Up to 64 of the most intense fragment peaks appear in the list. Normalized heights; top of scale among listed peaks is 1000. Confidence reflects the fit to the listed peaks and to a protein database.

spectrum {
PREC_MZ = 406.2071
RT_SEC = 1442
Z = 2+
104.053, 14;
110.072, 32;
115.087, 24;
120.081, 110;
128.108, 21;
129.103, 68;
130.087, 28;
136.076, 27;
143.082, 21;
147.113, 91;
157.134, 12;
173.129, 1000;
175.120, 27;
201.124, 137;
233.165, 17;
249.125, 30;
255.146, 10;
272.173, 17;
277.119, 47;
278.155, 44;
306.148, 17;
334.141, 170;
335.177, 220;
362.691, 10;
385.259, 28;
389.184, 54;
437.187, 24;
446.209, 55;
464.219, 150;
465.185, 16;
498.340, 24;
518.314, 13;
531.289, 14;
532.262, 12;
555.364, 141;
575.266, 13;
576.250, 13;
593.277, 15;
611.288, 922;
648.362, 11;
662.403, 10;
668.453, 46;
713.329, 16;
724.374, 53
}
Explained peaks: [(147.113, "y1"), (278.155, "y2"), (335.177, "y3"), (464.219, "y4"), (611.288, "y5"), (306.148, "y5++"), (724.374, "y6"), (362.691, "y6++"), (201.124, "b2"), (129.103, "y1-H2O"), (130.087, "y1-NH3"), (446.209, "y4-H2O"), (593.277, "y5-H2O"), (173.129, "a2"), (249.125, "int(FE-CO)"), (277.119, "int(FE)"), (334.141, "int(FEG)"), (465.185, "int(FEGM)"), (104.053, "imm(M)"), (120.081, "imm(F)")]
Call: SLFEGMK
Est. probability: 0.99
Competing matches: nothing close
Modifications: none; Matched intensity: 84%; Order taken from the database: none
Likely co-fragmented peptide: AALGIIPR, 2+, precursor 405.77. Ions: b2 143.082, y1 175.120, y2 272.173, y3 385.259, y4 498.340, y5 555.364, y6 668.453

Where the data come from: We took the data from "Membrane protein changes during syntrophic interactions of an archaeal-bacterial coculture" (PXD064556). Species listed for the study: Nitratidesulfovibrio vulgaris str. Hildenborough and Methanococcus maripaludis S2. Sample details: material: whole cells; medium: CCMA medium, anaerobic, 37 °C; time: stationary phase. Cleaved with trypsin. Instrument and fragmentation method: Orbitrap Exploris 480, HCD.